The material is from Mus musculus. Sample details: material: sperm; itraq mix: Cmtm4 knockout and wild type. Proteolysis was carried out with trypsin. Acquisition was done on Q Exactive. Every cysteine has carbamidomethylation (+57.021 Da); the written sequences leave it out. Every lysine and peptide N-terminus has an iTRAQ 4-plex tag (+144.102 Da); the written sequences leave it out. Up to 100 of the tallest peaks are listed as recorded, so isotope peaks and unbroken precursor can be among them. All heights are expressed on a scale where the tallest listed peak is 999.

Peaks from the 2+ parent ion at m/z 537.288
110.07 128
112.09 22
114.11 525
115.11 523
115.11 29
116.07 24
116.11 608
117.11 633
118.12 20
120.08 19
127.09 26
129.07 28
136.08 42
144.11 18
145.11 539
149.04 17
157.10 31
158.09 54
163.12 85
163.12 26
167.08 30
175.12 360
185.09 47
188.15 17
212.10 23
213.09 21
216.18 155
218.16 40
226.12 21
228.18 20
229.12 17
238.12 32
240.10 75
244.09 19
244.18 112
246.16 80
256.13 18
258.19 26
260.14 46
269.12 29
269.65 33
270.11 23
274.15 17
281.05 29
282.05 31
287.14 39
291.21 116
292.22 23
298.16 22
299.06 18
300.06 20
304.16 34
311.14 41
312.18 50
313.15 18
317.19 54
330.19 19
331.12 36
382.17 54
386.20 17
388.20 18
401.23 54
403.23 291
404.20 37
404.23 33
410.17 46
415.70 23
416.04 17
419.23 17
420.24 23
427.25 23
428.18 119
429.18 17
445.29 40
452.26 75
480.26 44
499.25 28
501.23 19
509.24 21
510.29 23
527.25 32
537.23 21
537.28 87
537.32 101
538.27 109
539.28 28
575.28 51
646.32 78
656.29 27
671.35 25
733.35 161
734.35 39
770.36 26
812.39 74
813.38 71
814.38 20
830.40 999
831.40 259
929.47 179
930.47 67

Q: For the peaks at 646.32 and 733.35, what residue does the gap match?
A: Difference 87.03, in line with serine (S) (residue mass 87.03).

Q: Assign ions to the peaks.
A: 175.12 y(1), 304.16 y(2), 403.23 y(3), 575.28 y(5), 646.32 y(6), 733.35 y(7), 830.40 y(8), 415.70 y(8)^2, 244.18 b(1), 671.35 b(6), 158.09 y(1)-NH3, 287.14 y(2)-NH3, 386.20 y(3)-NH3, 501.23 y(4)-NH3, 812.39 y(8)-H2O, 813.38 y(8)-NH3, 216.18 a(1), 129.07 int. AG, 157.10 int. PS-CO, 167.08 int. PS-H2O, 185.09 int. PS, 229.12 int. VE, 238.12 int. PSA-H2O, 244.09 int. AGD, 256.13 int. PSA, 313.15 int. PSAG, 331.12 int. SAGD, 428.18 int. PSAGD, 527.25 int. PSAGDV, 112.09 immonium R-NH3, 145.11 tag ion, 114.11 reporter ion, 115.11 reporter ion, 115.11 reporter ion, 116.11 reporter ion, 117.11 reporter ion, 118.12 reporter ion M+1, 404.23 y(3) M+1, 429.18 int. PSAGD M+1, 734.35 y(7) M+1, 814.38 y(8)-NH3 M+1, 831.40 y(8) M+1

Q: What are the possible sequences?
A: VPSAGDVER (very high)

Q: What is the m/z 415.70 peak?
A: m/z 415.70 is identified as y(8)^2, representing the last 8 residues (PSAGDVER), charge 2+.